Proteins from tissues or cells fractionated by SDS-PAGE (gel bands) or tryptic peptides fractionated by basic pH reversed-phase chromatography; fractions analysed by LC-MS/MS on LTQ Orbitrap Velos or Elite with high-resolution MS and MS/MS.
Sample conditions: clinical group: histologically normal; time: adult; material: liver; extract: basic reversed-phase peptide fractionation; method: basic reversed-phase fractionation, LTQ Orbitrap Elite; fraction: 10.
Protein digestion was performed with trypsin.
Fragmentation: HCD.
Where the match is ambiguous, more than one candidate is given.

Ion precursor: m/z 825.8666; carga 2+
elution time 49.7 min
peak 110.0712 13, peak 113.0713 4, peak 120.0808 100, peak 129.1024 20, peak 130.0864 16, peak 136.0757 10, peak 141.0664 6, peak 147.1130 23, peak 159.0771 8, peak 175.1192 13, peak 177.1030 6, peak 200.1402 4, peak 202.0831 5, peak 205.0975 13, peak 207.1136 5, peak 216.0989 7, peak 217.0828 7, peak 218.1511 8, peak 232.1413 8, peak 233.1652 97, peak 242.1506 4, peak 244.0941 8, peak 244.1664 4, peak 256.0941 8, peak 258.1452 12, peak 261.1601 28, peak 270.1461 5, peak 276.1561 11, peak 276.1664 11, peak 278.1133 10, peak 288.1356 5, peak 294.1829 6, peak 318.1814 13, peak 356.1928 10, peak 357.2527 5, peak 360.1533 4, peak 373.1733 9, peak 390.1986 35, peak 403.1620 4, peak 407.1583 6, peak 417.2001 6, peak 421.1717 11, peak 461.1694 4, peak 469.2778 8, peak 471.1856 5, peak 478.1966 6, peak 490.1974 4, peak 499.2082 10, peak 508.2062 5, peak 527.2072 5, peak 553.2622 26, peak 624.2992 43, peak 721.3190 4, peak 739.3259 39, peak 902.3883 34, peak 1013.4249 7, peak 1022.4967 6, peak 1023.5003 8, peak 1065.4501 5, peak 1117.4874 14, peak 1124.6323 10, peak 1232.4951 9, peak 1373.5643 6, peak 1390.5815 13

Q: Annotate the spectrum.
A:
* 147.1130 = y1 +K
* 276.1561 = y2 +E
* 390.1986 = y3 +N
* 553.2622 = y4 +Y
* 624.2992 = y5 +A
* 739.3259 = y6 +N[+0.9840]
* 902.3883 = y7 +Y
* 1117.4874 = y9 +SQ
* 1390.5815 = y12 +GTD
* 261.1601 = b2 +IF
* 318.1814 = b3 +G
* 129.1024 = y1-18
* 130.0864 = y1-17
* 258.1452 = y2-18
* 373.1733 = y3-17
* 721.3190 = y6-18
* 1013.4249 = y8-17
* 233.1652 = a2
* 141.0664 = int GT-18
* 159.0771 = int GT
* 177.1030 = int FG-28
* 205.0975 = int FG
* 216.0989 = int SQ
* 217.0828 = int TD
* 244.0941 = int NE
* 278.1133 = int YN
* 407.1583 = int QYN[+0.9840]
* 421.1717 = int FGTD
* 478.1966 = int QYN[+0.9840]A
* 120.0808 = F immonium
* 136.0757 = Y immonium

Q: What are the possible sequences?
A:
1) IFGTDSQYN[+0.9840]AYNEK - 99%

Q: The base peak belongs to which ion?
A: At m/z 120.0808 the ion is F immonium, which denotes the immonium ion of phenylalanine.

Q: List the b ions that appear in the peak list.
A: b2 and b3.

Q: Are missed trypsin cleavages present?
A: None were missed.